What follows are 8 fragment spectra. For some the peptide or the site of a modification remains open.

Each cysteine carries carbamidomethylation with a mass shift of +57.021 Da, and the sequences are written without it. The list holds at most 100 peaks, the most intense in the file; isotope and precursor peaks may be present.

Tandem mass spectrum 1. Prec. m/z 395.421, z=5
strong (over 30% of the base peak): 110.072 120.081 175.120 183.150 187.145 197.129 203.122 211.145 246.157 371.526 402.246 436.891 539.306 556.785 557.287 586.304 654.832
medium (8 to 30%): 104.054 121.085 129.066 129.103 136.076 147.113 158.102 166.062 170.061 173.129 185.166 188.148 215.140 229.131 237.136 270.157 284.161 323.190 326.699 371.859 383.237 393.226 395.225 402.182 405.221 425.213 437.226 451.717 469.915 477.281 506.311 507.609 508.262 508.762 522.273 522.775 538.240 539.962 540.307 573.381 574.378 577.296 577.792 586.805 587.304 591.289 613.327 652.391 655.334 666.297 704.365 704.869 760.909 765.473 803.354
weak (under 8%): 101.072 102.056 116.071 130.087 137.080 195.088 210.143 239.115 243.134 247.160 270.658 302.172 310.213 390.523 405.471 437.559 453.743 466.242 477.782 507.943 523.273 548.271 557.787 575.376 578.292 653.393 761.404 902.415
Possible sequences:
1) EILPLVHQHREDLFAR - 0.99
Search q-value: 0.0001; From protein: Acetyl-CoA carboxylase (NCU08535, Q7SBL5); Observed mass: 1972.069 Da; Stretches of unproven order: E1-I2, R10-D12
Annotation: 175.12 -> y1 | 246.16 -> y2 | 393.23 -> y3 | 506.31 -> y4 | 453.74 -> y7 2+ | 522.27 -> y8 2+ | 586.30 -> y9 2+ | 654.83 -> y10 2+ | 436.89 -> y10 3+ | 704.37 -> y11 2+ | 469.92 -> y11 3+ | 760.91 -> y12 2+ | 507.61 -> y12 3+ | 539.96 -> y13 3+ | 243.13 -> b2 | 229.13 -> y2-NH3 | 577.30 -> y9-H2O 2+ | 577.79 -> y9-NH3 2+ | 102.06 -> a1 | 215.14 -> a2 | 310.21 -> internal-PLV | 538.24 -> internal-HRED | 101.07 -> Q immonium | 110.07 -> H immonium | 120.08 -> F immonium | 121.09 -> F immonium isotope | 247.16 -> y2 isotope | 437.23 -> y10 3+ isotope | 437.56 -> y10 3+ 2nd isotope | 507.94 -> y12 3+ isotope | 522.78 -> y8 2+ isotope | 523.27 -> y8 2+ 2nd isotope | 578.29 -> y9-NH3 2+ isotope | 586.81 -> y9 2+ isotope | 587.30 -> y9 2+ 2nd isotope | 655.33 -> y10 2+ isotope | 704.87 -> y11 2+ isotope | 761.40 -> y12 2+ isotope

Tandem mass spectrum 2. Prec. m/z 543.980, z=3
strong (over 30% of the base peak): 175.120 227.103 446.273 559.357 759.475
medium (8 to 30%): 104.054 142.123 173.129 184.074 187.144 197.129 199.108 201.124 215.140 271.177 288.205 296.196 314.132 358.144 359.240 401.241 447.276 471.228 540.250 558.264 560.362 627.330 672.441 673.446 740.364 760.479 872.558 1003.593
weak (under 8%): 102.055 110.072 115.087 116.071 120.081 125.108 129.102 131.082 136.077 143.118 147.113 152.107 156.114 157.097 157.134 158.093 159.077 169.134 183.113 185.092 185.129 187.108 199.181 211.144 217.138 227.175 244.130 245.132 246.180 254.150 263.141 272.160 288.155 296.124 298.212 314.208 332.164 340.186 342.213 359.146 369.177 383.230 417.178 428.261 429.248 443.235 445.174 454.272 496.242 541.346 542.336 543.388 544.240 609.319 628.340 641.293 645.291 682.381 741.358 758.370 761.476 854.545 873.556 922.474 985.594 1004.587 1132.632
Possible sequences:
1) LTVSPEMLSLLSALR - 0.99
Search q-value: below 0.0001; From protein: Phosphomannomutase (sec53, Q7SCR9); Observed mass: 1628.918 Da; Stretches of unproven order: L1-T2
Annotation: 175.12 -> y1 | 288.21 -> y2 | 359.24 -> y3 | 446.27 -> y4 | 559.36 -> y5 | 672.44 -> y6 | 759.48 -> y7 | 872.56 -> y8 | 1003.59 -> y9 | 1132.63 -> y10 | 215.14 -> b2 | 314.21 -> b3 | 401.24 -> b4 | 627.33 -> b6 | 758.37 -> b7 | 158.09 -> y1-NH3 | 271.18 -> y2-NH3 | 342.21 -> y3-NH3 | 428.26 -> y4-H2O | 429.25 -> y4-NH3 | 541.35 -> y5-H2O | 542.34 -> y5-NH3 | 854.55 -> y8-H2O | 985.59 -> y9-H2O | 197.13 -> b2-H2O | 296.20 -> b3-H2O | 383.23 -> b4-H2O | 609.32 -> b6-H2O | 740.36 -> b7-H2O | 187.14 -> a2 | 131.08 -> internal-SA-CO | 157.10 -> internal-SP-CO | 157.13 -> internal-AL-CO | 159.08 -> internal-SA | 173.13 -> internal-TV-CO | 183.11 -> internal-TV-H2O | 185.09 -> internal-SP | 185.13 -> internal-AL | 187.11 -> internal-VS | 199.11 -> internal-PE-CO | 199.18 -> internal-LL-CO | 201.12 -> internal-TV | 217.14 -> internal-ML-CO | 227.10 -> internal-PE | 227.18 -> internal-LL | 245.13 -> internal-ML | 254.15 -> internal-LSA-H2O | 272.16 -> internal-LSA | 288.16 -> internal-TVS | 332.16 -> internal-MLS | 358.14 -> internal-PEM | 445.17 -> internal-SPEM | 471.23 -> internal-PEML | 558.26 -> internal-PEMLS | 102.06 -> E immonium | 104.05 -> M immonium | 359.15 -> internal-PEM isotope | 447.28 -> y4 isotope | 560.36 -> y5 isotope | 673.45 -> y6 isotope | 760.48 -> y7 isotope | 761.48 -> y7 2nd isotope | 873.56 -> y8 isotope

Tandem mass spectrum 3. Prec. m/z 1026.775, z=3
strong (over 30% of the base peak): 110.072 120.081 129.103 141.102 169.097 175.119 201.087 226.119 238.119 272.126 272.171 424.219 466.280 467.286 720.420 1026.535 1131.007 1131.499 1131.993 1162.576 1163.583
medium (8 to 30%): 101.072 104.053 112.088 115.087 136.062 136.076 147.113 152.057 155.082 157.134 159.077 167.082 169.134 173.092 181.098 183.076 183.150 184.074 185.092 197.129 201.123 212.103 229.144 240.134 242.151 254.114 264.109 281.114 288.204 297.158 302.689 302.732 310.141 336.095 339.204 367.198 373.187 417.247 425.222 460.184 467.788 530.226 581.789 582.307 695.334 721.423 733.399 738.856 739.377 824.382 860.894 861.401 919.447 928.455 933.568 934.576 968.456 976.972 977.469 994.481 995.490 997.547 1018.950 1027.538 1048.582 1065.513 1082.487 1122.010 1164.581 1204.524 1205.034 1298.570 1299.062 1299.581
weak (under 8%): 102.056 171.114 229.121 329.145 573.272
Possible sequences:
1) EAALGMFPGAAEDEDS(ph)EDDDTPRIPPPR - 0.98
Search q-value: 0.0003; From protein: Na(+)/H(+) antiporter 2 (NCU00430, Q7RXS9); Observed mass: 3077.303 Da; Stretches of unproven order: E1-A2, L4-M6, F7-D18, T21-I24
Annotation: 175.12 -> y1 | 272.17 -> y2 | 466.28 -> y4 | 933.57 -> y8 | 1048.58 -> y9 | 582.31 -> y10 2+ | 201.09 -> b2 | 272.13 -> b3 | 573.27 -> b6 | 695.33 -> y12-H2O 2+ | 738.86 -> y13-H3PO4 2+ | 860.89 -> y15-H3PO4 2+ | 1082.49 -> y20-H3PO4 2+ | 1131.01 -> y21-H3PO4 2+ | 1204.52 -> y22-H3PO4 2+ | 1298.57 -> y24-H3PO4 2+ | 183.08 -> b2-H2O | 254.11 -> b3-H2O | 367.20 -> b4-H2O | 424.22 -> b5-H2O | 102.06 -> a1 | 173.09 -> a2 | 226.12 -> internal-PGA | 242.15 -> internal-ALG | 297.16 -> internal-PGAA | 329.15 -> internal-GAAE | 373.19 -> internal-FPGA | 104.05 -> M immonium | 112.09 -> R-NH3 immonium | 120.08 -> F immonium | 425.22 -> b5-H2O isotope | 861.40 -> y15-H3PO4 2+ isotope | 934.58 -> y8 isotope | 1131.50 -> y21-H3PO4 2+ isotope | 1131.99 -> y21-H3PO4 2+ 2nd isotope | 1205.03 -> y22-H3PO4 2+ isotope | 1299.06 -> y24-H3PO4 2+ isotope

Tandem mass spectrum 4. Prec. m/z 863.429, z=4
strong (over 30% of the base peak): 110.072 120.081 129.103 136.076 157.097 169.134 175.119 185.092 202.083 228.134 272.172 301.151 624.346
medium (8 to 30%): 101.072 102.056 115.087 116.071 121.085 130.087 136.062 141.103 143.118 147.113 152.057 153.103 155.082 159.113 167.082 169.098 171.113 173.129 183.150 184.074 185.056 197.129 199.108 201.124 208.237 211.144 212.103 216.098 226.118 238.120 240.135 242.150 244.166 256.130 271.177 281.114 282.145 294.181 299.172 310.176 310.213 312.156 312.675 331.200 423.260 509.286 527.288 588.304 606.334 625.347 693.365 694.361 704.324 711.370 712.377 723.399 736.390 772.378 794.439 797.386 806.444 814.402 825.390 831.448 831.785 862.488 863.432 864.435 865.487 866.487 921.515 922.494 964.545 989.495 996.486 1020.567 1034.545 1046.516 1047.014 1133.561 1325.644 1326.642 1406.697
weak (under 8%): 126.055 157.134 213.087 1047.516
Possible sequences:
1) SPPVTGTAPLVLQTGVGYAHGPMSPMIS(ph)PPASPR - 0.90
From protein: Serine/threonine-protein kinase ste20 (stk-4, Q7RZD3); Observed mass: 3449.687 Da; Stretches of unproven order: S1-P2, V4-A8, P9-L10, L12-S28, P30-S32
Annotation: 175.12 -> y1 | 272.17 -> y2 | 527.29 -> y5 | 624.35 -> y6 | 312.68 -> y6 2+ | 185.09 -> b2 | 282.15 -> b3 | 711.37 -> b8 | 921.52 -> b10 | 1020.57 -> b11 | 509.29 -> y5-H2O | 606.33 -> y6-H2O | 806.44 -> y8-H3PO4 | 1034.55 -> y10-H3PO4 | 1406.70 -> y14-H3PO4 | 772.38 -> y15-H3PO4 2+ | 1046.52 -> y21-H3PO4 2+ | 167.08 -> b2-H2O | 693.37 -> b8-H2O | 157.10 -> a2 | 863.43 -> precursor 4+ | 238.12 -> internal-PAS-H2O | 256.13 -> internal-PAS | 294.18 -> internal-PPV | 310.21 -> internal-PLV | 101.07 -> Q immonium | 110.07 -> H immonium | 136.08 -> Y immonium | 625.35 -> y6 isotope | 712.38 -> b8 isotope | 1047.01 -> y21-H3PO4 2+ isotope | 1047.52 -> y21-H3PO4 2+ 2nd isotope

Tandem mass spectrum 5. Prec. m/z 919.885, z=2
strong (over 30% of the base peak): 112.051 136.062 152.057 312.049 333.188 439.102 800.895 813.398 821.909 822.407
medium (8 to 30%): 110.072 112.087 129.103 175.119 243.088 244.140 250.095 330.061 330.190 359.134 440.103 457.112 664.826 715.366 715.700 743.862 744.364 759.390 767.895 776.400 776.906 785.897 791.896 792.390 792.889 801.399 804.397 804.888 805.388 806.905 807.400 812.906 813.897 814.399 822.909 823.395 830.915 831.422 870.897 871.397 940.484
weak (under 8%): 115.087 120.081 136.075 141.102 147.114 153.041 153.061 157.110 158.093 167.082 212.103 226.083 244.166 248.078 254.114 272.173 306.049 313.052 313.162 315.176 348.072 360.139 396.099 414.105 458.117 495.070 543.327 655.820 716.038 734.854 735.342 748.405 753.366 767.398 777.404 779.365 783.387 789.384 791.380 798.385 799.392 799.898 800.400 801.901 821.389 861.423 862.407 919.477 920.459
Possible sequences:
1) RSS(ph)SCS(ph)VRPTLDTGR - 0.45
2) RSSS(ph)CS(ph)VRPTLDTGR - 0.20
3) RSS(ph)S(ph)CSVRPTLDTGR - 0.15
The doubt is over which residue is modified.
Observed mass: 1837.755 Da
Annotation (top candidate): 175.12 -> y1 | 333.19 -> y3 | 759.39 -> y7 | 244.14 -> b2 | 157.11 -> y1-H2O | 158.09 -> y1-NH3 | 315.18 -> y3-H2O | 313.16 -> b3-H3PO4 | 870.90 -> precursor-H3PO4 2+ | 112.09 -> R-NH3 immonium | 871.40 -> precursor-H3PO4 2+ isotope

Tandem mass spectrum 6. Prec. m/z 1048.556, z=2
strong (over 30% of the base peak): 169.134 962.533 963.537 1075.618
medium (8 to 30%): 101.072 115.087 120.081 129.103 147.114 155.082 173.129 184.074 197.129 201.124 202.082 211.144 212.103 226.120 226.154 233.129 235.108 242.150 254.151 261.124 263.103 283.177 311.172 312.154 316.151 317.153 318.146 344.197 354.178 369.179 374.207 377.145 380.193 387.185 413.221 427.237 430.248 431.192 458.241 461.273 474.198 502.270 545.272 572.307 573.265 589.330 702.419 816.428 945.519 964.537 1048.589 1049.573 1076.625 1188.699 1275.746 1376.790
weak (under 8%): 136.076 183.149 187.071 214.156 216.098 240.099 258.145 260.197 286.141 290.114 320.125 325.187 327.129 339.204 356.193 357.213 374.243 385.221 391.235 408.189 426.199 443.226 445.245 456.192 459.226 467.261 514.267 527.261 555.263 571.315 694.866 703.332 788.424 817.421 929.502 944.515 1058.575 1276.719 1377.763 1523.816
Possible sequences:
1) DFGGPVFTSILPYLQSNLK - 0.99
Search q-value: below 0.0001; From protein: Importin beta-2 subunit (NCU03690, Q1K804); Observed mass: 2095.097 Da; Stretches of unproven order: D1-F2, P12-Y13
Annotation: 147.11 -> y1 | 260.20 -> y2 | 374.24 -> y3 | 461.27 -> y4 | 589.33 -> y5 | 702.42 -> y6 | 962.53 -> y8 | 1075.62 -> y9 | 1188.70 -> y10 | 1275.75 -> y11 | 1376.79 -> y12 | 263.10 -> b2 | 320.13 -> b3 | 377.15 -> b4 | 474.20 -> b5 | 573.27 -> b6 | 129.10 -> y1-H2O | 357.21 -> y3-NH3 | 571.32 -> y5-H2O | 572.31 -> y5-NH3 | 944.52 -> y8-H2O | 945.52 -> y8-NH3 | 1058.58 -> y9-NH3 | 456.19 -> b5-H2O | 555.26 -> b6-H2O | 235.11 -> a2 | 545.27 -> a6 | 212.10 -> internal-GGP | 254.15 -> internal-GPV | 311.17 -> internal-GGPV | 344.20 -> internal-PVF | 374.21 -> internal-LPY | 443.23 -> internal-LQSN | 445.25 -> internal-PVFT | 502.27 -> internal-PYLQ | 101.07 -> Q immonium | 120.08 -> F immonium | 136.08 -> Y immonium | 963.54 -> y8 isotope | 964.54 -> y8 2nd isotope | 1076.63 -> y9 isotope

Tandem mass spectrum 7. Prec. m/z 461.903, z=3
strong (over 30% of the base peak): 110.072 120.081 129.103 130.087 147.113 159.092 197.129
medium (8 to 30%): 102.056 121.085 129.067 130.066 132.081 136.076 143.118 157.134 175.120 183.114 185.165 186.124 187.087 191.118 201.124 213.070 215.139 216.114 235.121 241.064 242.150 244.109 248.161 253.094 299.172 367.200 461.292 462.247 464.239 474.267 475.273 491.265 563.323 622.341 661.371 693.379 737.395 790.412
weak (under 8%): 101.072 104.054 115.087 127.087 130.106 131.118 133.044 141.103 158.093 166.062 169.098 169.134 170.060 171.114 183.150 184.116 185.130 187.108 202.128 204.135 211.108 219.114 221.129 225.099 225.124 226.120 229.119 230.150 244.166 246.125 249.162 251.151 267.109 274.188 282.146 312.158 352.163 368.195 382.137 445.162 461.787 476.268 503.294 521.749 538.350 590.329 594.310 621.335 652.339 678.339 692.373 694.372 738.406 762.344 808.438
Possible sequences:
1) ELVDHEGIGWTK - 0.99
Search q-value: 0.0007; From protein: Mevalonate kinase (NCU03633, Q1K7Q1); Observed mass: 1382.687 Da; Stretches of unproven order: E1-V3, G7-I8, G9-W10
Annotation: 147.11 -> y1 | 248.16 -> y2 | 491.27 -> y4 | 661.37 -> y6 | 790.41 -> y7 | 464.24 -> y8 2+ | 521.75 -> y9 2+ | 129.10 -> y1-H2O | 130.09 -> y1-NH3 | 230.15 -> y2-H2O | 225.12 -> b2-H2O | 762.34 -> b7-H2O | 102.06 -> a1 | 215.14 -> a2 | 352.16 -> internal-VDH | 382.14 -> internal-DHE | 110.07 -> H immonium | 159.09 -> W immonium | 130.11 -> y1-H2O isotope | 249.16 -> y2 isotope

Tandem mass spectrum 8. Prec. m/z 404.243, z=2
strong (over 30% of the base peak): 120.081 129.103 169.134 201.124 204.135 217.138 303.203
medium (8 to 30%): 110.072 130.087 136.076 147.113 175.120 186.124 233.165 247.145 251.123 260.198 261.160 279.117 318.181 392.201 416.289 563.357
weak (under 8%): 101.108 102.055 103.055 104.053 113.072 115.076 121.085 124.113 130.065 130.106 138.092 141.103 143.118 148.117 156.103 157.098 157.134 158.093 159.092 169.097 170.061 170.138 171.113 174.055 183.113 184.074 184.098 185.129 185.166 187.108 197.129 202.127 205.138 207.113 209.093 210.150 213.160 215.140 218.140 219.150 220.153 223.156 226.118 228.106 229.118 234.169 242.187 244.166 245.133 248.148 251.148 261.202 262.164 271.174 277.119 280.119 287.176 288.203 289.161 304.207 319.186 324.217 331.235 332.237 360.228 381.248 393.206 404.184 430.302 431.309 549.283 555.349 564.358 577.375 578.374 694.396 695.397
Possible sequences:
1) LMFLVGK - 0.99
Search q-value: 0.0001; From protein: Glutamyl-tRNA(Gln) amidotransferase subunit B, mitochondrial (NCU09025, Q7S2V0); Observed mass: 806.471 Da; Stretches of unproven order: none
Annotation: 147.11 -> y1 | 204.14 -> y2 | 303.20 -> y3 | 416.29 -> y4 | 563.36 -> y5 | 694.40 -> y6 | 245.13 -> b2 | 392.20 -> b3 | 129.10 -> y1-H2O | 130.09 -> y1-NH3 | 186.12 -> y2-H2O | 187.11 -> y2-NH3 | 217.14 -> a2 | 360.23 -> internal-FLV | 101.11 -> K immonium | 104.05 -> M immonium | 120.08 -> F immonium | 121.09 -> F immonium isotope | 130.11 -> y1-H2O isotope | 148.12 -> y1 isotope | 205.14 -> y2 isotope | 218.14 -> a2 isotope | 304.21 -> y3 isotope | 393.21 -> b3 isotope | 564.36 -> y5 isotope | 695.40 -> y6 isotope

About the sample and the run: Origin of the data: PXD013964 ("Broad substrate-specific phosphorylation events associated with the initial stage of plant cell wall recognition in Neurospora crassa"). The sample derives from Neurospora crassa. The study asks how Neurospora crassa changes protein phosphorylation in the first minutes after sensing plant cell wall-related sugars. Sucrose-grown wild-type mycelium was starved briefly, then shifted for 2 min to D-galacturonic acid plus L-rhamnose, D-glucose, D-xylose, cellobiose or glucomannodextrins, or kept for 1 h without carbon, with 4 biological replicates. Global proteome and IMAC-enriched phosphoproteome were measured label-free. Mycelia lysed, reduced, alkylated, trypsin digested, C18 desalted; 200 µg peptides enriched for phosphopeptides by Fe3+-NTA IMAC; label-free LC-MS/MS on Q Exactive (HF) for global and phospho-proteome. Proteins were digested with trypsin.